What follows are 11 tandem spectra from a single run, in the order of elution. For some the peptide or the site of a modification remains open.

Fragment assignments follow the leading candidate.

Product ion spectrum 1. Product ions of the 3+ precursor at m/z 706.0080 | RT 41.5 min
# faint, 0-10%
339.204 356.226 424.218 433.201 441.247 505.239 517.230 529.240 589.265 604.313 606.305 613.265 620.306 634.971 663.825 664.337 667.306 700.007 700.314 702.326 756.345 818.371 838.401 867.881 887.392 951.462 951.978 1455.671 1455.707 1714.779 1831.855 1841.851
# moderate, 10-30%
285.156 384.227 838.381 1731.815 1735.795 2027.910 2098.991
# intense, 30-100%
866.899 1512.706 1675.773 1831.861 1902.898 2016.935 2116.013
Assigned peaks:
y9: 887.392
y12(2+) +RPV: 620.306
y13(2+) +S: 663.825
y14 +E: 1455.671
y16 +YG: 1675.773
y16(2+): 838.381
y17(2+) +G: 866.899
y18 +V: 1831.855
y19 +A: 1902.898
y19(3+): 634.971
y20 +N: 2016.935
b3 +VNA: 285.156
b4 +V: 384.227
b5 +G: 441.247
b6 +Y: 604.313
b15: 1512.706
y17-H2O: 1714.779
b5-NH3: 424.218
b12-H2O(2+): 606.305
p-H2O(3+): 700.007
p: 2116.013
Best candidate: VNAVGYGESRPVADN[Ammonia-loss]ATAEGR
Probability correct: 0.60

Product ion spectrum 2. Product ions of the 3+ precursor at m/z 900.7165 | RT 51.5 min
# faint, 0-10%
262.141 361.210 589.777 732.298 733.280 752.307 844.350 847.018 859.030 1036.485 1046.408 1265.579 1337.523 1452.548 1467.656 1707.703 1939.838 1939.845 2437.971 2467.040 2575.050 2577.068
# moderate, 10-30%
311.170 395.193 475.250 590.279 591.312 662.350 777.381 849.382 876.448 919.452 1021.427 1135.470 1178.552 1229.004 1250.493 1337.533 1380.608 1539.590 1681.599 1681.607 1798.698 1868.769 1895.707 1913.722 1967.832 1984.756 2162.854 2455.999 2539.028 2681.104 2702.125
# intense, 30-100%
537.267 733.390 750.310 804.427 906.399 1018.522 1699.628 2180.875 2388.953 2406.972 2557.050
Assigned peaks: nothing assigned
Best candidate: no reliable match

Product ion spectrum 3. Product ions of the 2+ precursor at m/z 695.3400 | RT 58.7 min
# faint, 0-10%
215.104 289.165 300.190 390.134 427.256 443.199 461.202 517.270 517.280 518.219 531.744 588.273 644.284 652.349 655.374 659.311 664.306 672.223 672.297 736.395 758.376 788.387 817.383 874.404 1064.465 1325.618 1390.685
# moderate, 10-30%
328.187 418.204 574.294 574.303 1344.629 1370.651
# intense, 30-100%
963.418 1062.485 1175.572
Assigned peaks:
y3 +GGR: 289.165
y4 +E: 418.204
y5 +V: 517.270
y6 +G: 574.294
y9 +N[Ammonia-loss]EY: 963.418
y10 +V: 1062.485
y10(2+): 531.744
y11 +L: 1175.572
b2 +DV: 215.104
b3 +L: 328.187
b4 +V: 427.256
a3: 300.190
Best candidate: DVLVN[Ammonia-loss]EYGVEGGR
Probability correct: 0.70

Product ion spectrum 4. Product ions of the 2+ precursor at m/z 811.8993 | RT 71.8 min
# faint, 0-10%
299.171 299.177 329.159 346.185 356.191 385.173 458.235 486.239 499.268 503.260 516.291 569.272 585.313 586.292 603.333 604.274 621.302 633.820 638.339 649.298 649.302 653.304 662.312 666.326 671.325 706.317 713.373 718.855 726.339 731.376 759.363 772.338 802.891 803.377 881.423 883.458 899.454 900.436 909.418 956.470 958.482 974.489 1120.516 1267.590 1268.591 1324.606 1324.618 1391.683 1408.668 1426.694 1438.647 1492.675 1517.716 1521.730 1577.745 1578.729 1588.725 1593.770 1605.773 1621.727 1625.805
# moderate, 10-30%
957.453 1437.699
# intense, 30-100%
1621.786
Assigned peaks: nothing assigned
Best candidate: no confident match

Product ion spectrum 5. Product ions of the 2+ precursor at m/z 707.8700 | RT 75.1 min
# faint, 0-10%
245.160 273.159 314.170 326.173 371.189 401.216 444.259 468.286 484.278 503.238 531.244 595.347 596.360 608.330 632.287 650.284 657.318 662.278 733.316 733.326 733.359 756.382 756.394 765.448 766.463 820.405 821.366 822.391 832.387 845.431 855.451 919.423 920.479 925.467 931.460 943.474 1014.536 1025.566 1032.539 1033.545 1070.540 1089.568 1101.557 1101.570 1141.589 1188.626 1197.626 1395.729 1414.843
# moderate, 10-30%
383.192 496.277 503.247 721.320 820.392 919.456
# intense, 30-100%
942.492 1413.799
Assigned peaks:
y5: 531.244
y6 +M: 662.278
y7 +A: 733.316
y8 +V: 832.387
y9 +V: 931.460
y11 +GL: 1101.557
b3 +DVV: 314.170
b4 +G: 371.189
b5 +L: 484.278
Best candidate: DVVGLVVAMPDGSK[Formyl]
Probability correct: 0.35

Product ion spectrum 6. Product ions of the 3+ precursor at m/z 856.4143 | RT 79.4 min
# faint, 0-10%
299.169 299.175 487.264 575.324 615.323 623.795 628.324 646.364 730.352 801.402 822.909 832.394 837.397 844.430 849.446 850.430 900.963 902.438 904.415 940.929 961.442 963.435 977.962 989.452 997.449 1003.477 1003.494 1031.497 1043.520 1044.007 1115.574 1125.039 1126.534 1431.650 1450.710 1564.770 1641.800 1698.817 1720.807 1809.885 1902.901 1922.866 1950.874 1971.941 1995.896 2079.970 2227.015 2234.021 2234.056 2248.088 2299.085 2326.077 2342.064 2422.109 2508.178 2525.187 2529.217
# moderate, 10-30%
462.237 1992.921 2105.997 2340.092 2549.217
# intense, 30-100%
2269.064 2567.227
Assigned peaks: nothing assigned
Best candidate: unidentified

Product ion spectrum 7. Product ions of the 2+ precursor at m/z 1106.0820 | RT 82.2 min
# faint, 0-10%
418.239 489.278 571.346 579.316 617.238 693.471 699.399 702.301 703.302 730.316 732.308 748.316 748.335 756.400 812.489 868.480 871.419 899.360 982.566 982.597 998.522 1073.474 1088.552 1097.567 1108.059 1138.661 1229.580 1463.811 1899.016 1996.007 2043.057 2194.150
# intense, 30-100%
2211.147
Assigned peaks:
y4: 418.239
y5 +A: 489.278
y8 +N[Ammonia-loss]AV: 756.400
y10 +LI: 982.566
y12 +GV: 1138.661
y15 +PID: 1463.811
y18(2+) +NGT: 868.480
b7: 748.335
b10 +PID: 1073.474
b12 +GV: 1229.580
b7-H2O: 730.316
p-NH3(2+): 1097.567
p: 2211.147
Best candidate: ITC[Carbamidomethyl]TNGTPIDGVLIN[Ammonia-loss]AVASVGR
Probability correct: 0.35

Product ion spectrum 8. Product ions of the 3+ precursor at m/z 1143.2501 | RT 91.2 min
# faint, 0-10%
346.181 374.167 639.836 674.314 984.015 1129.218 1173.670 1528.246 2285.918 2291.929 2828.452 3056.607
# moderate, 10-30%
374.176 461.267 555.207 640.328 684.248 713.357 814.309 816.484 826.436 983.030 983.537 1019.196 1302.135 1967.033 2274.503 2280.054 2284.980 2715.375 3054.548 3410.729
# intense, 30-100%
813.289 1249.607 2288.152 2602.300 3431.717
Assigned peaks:
y12(2+): 639.836
y25: 2602.300
y26 +I: 2715.375
y27 +L: 2828.452
y29 +PE: 3054.548
b3 +[Formyl]-MIT: 374.176
b6 +PEL: 713.357
b7 +I: 826.436
a3: 346.181
Best candidate: [Formyl]-MITPELIPSPFAAQGDKDPIPQTSSTGFANLR
Probability correct: 0.30

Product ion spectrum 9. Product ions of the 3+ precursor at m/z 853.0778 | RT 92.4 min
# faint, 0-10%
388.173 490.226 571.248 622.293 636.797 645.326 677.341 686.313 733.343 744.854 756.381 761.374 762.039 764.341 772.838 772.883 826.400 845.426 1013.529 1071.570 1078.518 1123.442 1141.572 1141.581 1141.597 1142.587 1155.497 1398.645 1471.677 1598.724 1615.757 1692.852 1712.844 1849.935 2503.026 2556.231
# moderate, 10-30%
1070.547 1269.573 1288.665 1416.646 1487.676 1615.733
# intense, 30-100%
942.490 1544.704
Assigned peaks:
y7: 845.426
y8 +P: 942.490
y9 +A: 1013.529
y10 +G: 1070.547
y11 +A: 1141.581
y12 +F: 1288.665
y16: 1692.852
y20(2+): 1078.518
b12: 1269.573
b13 +F: 1416.646
b14 +A: 1487.676
b15 +G: 1544.704
b16 +A: 1615.733
b13-H2O: 1398.645
b16-NH3: 1598.724
y11+i: 1142.587
Best candidate: STNVSN[Deamidated]NFGSFLFAGAPLDNDQIK
Probability correct: 0.45
Runners-up: STNVSNN[Deamidated]FGSFLFAGAPLDNDQIK 0.35; STN[Deamidated]VSNNFGSFLFAGAPLDNDQIK 0.05
Localization is not certain.

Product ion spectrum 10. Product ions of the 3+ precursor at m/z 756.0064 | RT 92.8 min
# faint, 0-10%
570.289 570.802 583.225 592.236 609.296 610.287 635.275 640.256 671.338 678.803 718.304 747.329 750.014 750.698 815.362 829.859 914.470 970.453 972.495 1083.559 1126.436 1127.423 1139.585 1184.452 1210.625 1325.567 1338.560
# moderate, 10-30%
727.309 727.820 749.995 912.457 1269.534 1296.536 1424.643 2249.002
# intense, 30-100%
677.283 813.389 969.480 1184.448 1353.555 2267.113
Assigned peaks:
y6: 609.296
y8 +GF: 813.389
y9 +V: 912.457
y10 +G: 969.480
y12 +GL: 1139.585
y12(2+): 570.289
y13 +A: 1210.625
y14(2+) +M: 671.338
b10: 1127.423
b11 +G: 1184.448
b14(2+) +LGV: 727.309
b12-H2O(2+): 640.256
b14-H2O(2+): 718.304
p-H2O(3+): 749.995
Best candidate: DN[Deamidated]GHQGEWMAGLGVGFNFGGSK
Probability correct: 0.60
Runners-up: DNGHQGEWMAGLGVGFNFGGSK isolated at M+1 0.20
A deamidated peptide is hard to tell from a heavier isotope of the unmodified one.

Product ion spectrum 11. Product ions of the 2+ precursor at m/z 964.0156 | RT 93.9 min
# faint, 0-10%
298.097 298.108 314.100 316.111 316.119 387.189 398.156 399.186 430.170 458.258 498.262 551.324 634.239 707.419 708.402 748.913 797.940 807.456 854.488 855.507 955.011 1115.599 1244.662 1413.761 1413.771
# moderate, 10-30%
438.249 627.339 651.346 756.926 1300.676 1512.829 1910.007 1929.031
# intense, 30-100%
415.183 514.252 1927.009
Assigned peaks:
y4: 438.249
y5 +L: 551.324
y7 +GV: 707.419
y8 +F: 854.488
y10 +NF: 1115.599
y13 +GGA: 1300.676
y14 +I: 1413.761
y15 +V: 1512.829
y15(2+): 756.926
b3 +[Formyl]-ASE: 316.111
b4 +V: 415.183
b5 +V: 514.252
b6 +I: 627.339
y16-NH3(2+): 797.940
b3-H2O: 298.108
a4: 387.189
p-H2O(2+): 955.011
p: 1927.009
Best candidate: [Formyl]-ASEVVIGGANFFGVLGHPK
Probability correct: 0.85
Molecular formula: C89H135N23O25
Theoretical neutral mass: 1925.9999 Da
Order not fixed by the main ion series: A1-E3, G7-A9, N10-F11, G13-V14, G16-K19

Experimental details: Septimatrevirus and Pbunavirus phages were isolated and characterized for host range against carbapenem-resistant Pseudomonas aeruginosa, cytotoxicity and cocktail stability. Proteomics was used to characterize a purified phage preparation (virion proteins); a single run is deposited. Digestion protease: trypsin. Acquisition instrument: timsTOF HT.